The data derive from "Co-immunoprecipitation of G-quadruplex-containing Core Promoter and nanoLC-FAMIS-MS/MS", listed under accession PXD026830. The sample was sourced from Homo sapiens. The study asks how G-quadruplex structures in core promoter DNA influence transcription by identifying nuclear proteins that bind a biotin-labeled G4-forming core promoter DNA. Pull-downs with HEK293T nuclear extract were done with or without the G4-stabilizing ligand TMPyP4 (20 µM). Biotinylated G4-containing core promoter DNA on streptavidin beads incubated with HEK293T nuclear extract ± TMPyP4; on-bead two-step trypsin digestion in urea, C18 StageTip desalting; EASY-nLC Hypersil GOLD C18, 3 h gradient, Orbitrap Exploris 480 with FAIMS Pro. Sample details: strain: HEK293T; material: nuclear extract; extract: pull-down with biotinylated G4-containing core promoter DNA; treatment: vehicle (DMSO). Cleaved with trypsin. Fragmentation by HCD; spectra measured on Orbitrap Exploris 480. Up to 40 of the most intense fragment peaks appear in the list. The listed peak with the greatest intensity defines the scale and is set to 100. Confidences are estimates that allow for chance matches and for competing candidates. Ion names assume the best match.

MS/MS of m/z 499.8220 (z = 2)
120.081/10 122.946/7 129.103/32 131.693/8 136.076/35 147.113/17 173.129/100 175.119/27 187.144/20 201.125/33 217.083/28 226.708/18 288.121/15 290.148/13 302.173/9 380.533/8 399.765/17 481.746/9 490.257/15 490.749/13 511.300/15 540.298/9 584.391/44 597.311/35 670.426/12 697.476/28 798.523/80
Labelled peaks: y1 +K = 147.11, y5 = 584.39, y6 +L = 697.48, y7 +T = 798.52, y7^2 = 399.77, b2 +SL = 201.13, b3 +T = 302.17, y1-18 = 129.10, a2 = 173.13
Top candidate: SLTLARPLK - 98%
Formula: C45H83N13O12
Monoisotopic mass: 997.6284 Da
Mass error: +1.0 ppm
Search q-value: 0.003
From protein: ATP-dependent RNA helicase DDX54 (DDX54, Q8TDD1)
Residues: 460-468
Species: Homo sapiens
Residues whose order the peaks leave open: S1-L2, A5-L8